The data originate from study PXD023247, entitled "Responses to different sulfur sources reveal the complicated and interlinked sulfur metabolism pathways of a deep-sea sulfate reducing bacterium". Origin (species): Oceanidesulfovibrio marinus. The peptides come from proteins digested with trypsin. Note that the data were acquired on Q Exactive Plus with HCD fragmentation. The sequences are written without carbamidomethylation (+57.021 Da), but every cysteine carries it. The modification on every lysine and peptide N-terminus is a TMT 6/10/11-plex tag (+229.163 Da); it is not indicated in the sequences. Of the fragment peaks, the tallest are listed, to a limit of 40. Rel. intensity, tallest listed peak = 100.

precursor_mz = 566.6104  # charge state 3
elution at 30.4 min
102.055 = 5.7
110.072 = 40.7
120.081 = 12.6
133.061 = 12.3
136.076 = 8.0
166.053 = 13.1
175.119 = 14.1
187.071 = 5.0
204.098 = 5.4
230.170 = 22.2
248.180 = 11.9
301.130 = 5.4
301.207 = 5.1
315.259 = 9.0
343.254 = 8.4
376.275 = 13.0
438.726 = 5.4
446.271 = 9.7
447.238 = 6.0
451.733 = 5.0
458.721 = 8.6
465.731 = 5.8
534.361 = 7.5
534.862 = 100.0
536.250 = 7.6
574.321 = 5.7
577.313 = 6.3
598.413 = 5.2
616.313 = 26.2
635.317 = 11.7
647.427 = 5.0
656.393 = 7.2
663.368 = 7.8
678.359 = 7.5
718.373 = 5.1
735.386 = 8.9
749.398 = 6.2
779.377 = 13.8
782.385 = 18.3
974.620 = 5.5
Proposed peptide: DGVDYHFVTMER (prob. 0.99)
Chemical formula: C72[13C]4H113N18[15N]O23S
Monoisotopic mass: 1696.8082 Da
Matched intensity: 39%
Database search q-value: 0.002
Protein: Guanylate kinase (gmk, A0A6P1ZA89)
Position in protein: 51-62
Species: Oceanidesulfovibrio marinus
Measured neutral mass: 1696.809 Da
Residues the ladder does not order: D1-D4, T9-E11
Fragment ions:
110.072 → immonium H
616.313 → b4
230.170 → intact tag
782.385 → y6
175.119 → y1
779.377 → b5
120.081 → immonium F
635.317 → y5
458.721 → b6^2+
136.076 → immonium Y
536.250 → y4
102.055 → immonium E
Likely interfering peptide: MVNSGTEATMSALR, 3+, precursor 566.29. Ions: y4 446.271, b3 574.321, y5 577.313, y6 678.359, b5 718.373, y7 749.398